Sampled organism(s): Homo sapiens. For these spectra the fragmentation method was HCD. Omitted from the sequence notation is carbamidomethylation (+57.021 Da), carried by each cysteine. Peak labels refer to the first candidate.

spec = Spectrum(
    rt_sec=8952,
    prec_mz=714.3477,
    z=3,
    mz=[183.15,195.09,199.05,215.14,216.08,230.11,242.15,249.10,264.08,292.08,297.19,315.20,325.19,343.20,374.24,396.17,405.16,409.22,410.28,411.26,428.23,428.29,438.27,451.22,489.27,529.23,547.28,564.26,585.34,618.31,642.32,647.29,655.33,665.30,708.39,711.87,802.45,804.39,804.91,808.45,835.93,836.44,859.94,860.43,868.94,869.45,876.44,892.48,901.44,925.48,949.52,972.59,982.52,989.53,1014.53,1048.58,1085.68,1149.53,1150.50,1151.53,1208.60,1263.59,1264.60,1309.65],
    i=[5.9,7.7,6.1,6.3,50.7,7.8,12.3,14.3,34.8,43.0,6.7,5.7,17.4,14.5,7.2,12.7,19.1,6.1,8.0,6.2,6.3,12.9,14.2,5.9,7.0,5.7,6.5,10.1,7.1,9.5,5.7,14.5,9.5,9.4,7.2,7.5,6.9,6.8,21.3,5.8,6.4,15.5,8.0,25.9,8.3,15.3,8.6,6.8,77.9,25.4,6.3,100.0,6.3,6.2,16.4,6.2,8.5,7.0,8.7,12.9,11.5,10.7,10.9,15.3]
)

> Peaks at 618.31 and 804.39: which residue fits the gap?
Here the gap is 186.08, a match for tryptophan (W) with its residue mass of 186.08.

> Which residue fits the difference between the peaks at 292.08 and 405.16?
Gap 113.08: leucine or isoleucine (L/I), residue mass 113.08.

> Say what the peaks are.
374.24 -> y3 +NLK, 489.27 -> y4 +D, 618.31 -> y5 +E, 804.39 -> y6 +W, 901.44 -> y7 +P, 451.22 -> y7^2, 1014.53 -> y8 +L, 1208.60 -> y10 +GH, 1309.65 -> y11 +T, 655.33 -> y11^2, 711.87 -> y12^2 +L, 804.91 -> y13^2 +W, 868.94 -> y14^2 +Q, 925.48 -> y15^2 +I, 292.08 -> b2 +CM, 405.16 -> b3 +I, 564.26 -> b9^2, 859.94 -> y14-H2O^2, 860.43 -> y14-NH3^2, 264.08 -> a2, 195.09 -> internal-GH, 215.14 -> internal-LT, 242.15 -> internal-IQ, 409.22 -> internal-LTGH, 428.23 -> internal-IQW

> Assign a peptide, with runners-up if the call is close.
CMIQWLTGHLPWEDNLK 99%

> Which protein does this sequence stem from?
Serine/threonine-protein kinase VRK1 (VRK1, Q99986), residues 250 to 266.

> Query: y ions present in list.
y3, y4, y5, y6, y7, y8, y10, y11, y12, y13, y14 and y15.

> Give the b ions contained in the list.
b2, b3 and b9.

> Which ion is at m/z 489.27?
The peak at m/z 489.27 comes from y4, that is, the last 4 residues (DNLK), charge 1+.